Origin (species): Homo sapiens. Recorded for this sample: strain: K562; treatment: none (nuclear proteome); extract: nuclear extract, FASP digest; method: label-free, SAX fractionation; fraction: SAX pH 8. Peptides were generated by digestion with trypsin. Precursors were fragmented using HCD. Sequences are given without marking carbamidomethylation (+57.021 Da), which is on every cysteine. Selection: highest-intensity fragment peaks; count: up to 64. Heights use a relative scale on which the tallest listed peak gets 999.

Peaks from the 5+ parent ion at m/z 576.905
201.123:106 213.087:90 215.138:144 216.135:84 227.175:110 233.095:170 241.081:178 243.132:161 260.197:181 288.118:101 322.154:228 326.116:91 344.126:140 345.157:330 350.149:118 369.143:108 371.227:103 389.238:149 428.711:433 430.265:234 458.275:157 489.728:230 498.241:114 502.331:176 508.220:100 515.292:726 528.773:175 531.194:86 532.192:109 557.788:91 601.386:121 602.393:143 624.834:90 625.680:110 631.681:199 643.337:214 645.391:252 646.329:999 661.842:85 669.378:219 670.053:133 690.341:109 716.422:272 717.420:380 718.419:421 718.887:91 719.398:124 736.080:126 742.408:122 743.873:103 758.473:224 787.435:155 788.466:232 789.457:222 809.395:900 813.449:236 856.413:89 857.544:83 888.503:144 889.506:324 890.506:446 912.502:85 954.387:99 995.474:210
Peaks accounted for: 430.27 (y_4), 645.39 (y_6 +SK), 758.47 (y_7 +I), 857.54 (y_8 +V), 631.68 (y_17^3+), 669.38 (y_18^3+ +L), 736.08 (y_20^3+ +SL), 216.14 (y_2-H2O), 371.23 (y_7-NH3^2+), 241.08 (b_2-H2O), 369.14 (b_3-H2O)
Putative IDs:
#1 EEQNSSSLLEENKVHADLVISKPVSK - 0.90
Molecular formula: C123H206N34O45 | Share of listed intensity explained: 14% | Organism: Homo sapiens | Order not fixed by the main ion series: E1-S6, S7-L8, E10-L18, S21-K22, P23-K26